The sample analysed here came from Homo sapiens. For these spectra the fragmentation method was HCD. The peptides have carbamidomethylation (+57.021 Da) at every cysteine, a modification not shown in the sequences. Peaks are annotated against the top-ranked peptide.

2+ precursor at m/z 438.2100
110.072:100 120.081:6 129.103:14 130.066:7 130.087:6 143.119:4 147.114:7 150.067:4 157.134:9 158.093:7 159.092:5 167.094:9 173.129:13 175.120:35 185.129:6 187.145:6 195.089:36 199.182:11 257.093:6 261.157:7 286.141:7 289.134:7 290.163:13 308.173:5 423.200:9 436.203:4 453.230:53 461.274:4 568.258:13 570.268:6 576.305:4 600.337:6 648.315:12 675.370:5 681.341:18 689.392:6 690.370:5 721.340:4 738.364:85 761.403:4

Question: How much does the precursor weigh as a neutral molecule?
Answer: 874.405 Da, found by subtracting 1.00728 from the m/z and multiplying the difference by 2.

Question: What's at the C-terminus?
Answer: The residue is arginine (R).

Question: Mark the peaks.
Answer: 110.072 = imm(H); 120.081 = imm(F); 158.093 = y1-NH3; 167.094 = a2; 175.120 = y1; 195.089 = b2; 286.141 = internal GID; 289.134 = y2-NH3; 290.163 = b3-H2O; 308.173 = b3; 423.200 = b4; 436.203 = y3-NH3; 453.230 = y3; 568.258 = y4; 570.268 = b5; 681.341 = y5; 721.340 = y6-NH3; 738.364 = y6

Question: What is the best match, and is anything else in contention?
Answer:
- HGIDFMR, 90%

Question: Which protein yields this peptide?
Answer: Cilia- and flagella-associated protein 52 (CFAP52, Q8N1V2), residues 378 to 384.

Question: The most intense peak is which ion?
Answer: m/z 110.072 = imm(H); the immonium ion of histidine.

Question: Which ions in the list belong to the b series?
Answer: b2, b3, b4 and b5.

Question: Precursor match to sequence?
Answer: With a calculated m/z of 438.2133, the error comes to -7.4 ppm.